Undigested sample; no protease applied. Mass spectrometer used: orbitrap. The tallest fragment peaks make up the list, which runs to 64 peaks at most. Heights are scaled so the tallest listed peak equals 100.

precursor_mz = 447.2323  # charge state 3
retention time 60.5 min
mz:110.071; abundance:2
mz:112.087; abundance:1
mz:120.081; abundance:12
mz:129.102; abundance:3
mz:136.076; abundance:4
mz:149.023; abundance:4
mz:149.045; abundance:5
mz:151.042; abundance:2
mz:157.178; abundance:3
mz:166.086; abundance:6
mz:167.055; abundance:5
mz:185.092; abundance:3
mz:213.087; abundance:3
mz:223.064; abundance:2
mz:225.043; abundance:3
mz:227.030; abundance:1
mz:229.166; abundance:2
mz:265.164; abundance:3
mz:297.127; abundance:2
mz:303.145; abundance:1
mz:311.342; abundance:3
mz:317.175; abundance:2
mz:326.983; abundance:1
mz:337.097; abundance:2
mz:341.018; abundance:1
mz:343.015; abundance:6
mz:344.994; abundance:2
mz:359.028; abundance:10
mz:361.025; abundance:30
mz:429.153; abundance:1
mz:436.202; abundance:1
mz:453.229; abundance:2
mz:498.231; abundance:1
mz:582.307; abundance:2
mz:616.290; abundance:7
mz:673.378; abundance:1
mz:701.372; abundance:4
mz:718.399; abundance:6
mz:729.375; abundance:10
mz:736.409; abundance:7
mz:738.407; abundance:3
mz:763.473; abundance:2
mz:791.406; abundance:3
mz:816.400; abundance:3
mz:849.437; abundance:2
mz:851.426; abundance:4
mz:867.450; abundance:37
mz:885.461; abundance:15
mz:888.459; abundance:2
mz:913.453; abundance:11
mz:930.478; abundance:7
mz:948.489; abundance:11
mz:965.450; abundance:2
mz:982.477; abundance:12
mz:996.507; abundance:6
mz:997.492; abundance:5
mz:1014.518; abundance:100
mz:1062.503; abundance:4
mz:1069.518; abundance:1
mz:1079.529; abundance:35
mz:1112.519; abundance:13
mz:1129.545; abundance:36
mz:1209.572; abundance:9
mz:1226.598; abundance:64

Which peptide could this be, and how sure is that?
IPDERLYRMF (confidence 0.99)

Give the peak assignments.
112.087 Imm-R-NH3, 120.081 Imm-F, 136.076 Imm-Y, 166.086 y1, 185.092 PD-CO internal, 213.087 PD internal, 297.127 y2, 436.202 y3-NH3, 453.229 y3, 498.231 PDER internal, 616.290 y4, 729.375 y5, 996.507 y7-H2O, 997.492 y7-NH3, 1014.518 y7, 1112.519 y8-NH3, 1129.545 y8, 1209.572 y9-NH3, 1226.598 y9

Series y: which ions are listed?
y1, y2, y3, y4, y5, y7, y8 and y9.

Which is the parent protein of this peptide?
Double-strand break repair protein MRE11 (MRE11, P49959), residues 184 to 193.